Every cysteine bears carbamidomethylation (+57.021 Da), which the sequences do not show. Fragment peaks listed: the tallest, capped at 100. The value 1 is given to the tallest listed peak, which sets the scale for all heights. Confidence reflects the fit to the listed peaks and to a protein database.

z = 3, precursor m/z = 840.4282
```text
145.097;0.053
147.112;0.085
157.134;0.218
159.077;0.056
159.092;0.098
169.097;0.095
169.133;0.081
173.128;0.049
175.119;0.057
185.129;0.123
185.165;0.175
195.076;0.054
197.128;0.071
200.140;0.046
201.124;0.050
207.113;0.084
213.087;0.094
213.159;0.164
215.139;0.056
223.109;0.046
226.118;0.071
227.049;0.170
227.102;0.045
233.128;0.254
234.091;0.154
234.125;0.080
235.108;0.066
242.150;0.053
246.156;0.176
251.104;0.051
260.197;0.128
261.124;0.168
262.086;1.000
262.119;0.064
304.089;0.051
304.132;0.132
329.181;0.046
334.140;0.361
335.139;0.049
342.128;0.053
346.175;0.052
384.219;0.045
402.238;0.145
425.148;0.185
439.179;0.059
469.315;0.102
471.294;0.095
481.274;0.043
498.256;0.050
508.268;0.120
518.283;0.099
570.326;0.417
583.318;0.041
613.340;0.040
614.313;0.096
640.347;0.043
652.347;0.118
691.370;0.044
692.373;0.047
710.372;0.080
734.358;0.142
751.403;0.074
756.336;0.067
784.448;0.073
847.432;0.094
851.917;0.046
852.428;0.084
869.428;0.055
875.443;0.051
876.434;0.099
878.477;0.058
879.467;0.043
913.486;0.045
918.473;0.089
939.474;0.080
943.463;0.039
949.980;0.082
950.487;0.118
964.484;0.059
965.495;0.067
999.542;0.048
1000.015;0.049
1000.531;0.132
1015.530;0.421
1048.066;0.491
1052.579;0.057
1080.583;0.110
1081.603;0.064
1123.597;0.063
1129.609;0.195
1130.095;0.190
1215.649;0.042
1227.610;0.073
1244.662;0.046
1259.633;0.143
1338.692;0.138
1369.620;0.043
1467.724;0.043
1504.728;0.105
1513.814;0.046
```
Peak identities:
y1: 147.11
a2: 234.09
y2: 260.20
b2: 262.09
b3: 425.15
internal-PAITD: 498.26
y9^2: 508.27
y4: 518.28
internal-PLESR: 583.32
y6: 734.36
y7: 847.43
y16^2: 878.48
y8: 918.47
y18^2: 999.54
y9: 1015.53
y19^2: 1048.07
y20^2: 1129.61
y11: 1215.65
b13: 1504.73
Matches: {"TCYPLESRPSLSLPAITDEEIK": "very high"}
Formula: C110H179N27O38S
Error: +0.1 ppm
Matched intensity: 33%
Cleavages seen: 12 of 21
Protein's organism: Bos taurus
Stretches of unproven order: T1-C2, L5-E6, S7-L11, S12-L13, T17-D18

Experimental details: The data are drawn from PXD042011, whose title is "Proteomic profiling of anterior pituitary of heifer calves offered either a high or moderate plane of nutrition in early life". The sample is from Bos taurus. The sample: material: anterior pituitary; time: 21 weeks of age. Enzymatic digestion was performed using trypsin. Acquired on Q Exactive HF with HCD.